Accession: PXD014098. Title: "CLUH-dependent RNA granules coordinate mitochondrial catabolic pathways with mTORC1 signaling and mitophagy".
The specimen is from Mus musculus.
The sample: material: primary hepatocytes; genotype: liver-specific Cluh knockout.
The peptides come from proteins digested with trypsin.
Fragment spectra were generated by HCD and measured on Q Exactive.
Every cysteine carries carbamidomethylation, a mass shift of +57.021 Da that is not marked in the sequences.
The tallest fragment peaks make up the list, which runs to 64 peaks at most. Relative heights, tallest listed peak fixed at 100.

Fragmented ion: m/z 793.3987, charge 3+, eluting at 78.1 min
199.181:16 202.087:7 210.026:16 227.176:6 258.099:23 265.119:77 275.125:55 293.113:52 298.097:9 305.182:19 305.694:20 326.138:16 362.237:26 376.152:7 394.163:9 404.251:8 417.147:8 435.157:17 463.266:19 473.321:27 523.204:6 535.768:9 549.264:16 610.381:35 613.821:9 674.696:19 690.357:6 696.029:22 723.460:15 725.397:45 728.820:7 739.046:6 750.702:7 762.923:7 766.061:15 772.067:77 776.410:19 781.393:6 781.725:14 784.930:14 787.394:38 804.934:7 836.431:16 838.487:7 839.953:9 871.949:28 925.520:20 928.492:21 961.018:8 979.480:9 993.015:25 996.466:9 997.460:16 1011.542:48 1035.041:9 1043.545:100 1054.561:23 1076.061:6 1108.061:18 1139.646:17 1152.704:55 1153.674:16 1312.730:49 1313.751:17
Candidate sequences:
* YETELAM(+15.99)RQSVESDIHGLRK, 0.99
Mods: oxidation on M7 | Molecular formula: C100H164N30O35S | Calculated monoisotopic mass: 2377.1696 Da | Precursor mass error: +2.0 ppm | Cleavages seen: 13 of 19 | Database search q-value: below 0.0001 | Protein's organism: Mus musculus | Stretches of unproven order: R8-V11, G17-K20
Ion assignments: 473.321: y4, 610.381: y5, 305.694: y5^2+, 723.460: y6, 362.237: y6^2+, 838.487: y7, 925.520: y8, 463.266: y8^2+, 1054.561: y9, 762.923: y13^2+, 836.431: y14^2+, 871.949: y15^2+, 928.492: y16^2+, 993.015: y17^2+, 1043.545: y18^2+, 696.029: y18^3+, 1108.061: y19^2+, 739.046: y19^3+, 293.113: b2, 394.163: b3, 523.204: b4, 839.953: y15-CH4SO^2+, 961.018: y17-CH4SO^2+, 1011.542: y18-CH4SO^2+, 1035.041: y18-NH3^2+, 1076.061: y19-CH4SO^2+, 376.152: b3-H2O, 265.119: a2, 772.067: precursor-CH4SO^3+, 787.394: precursor-H2O^3+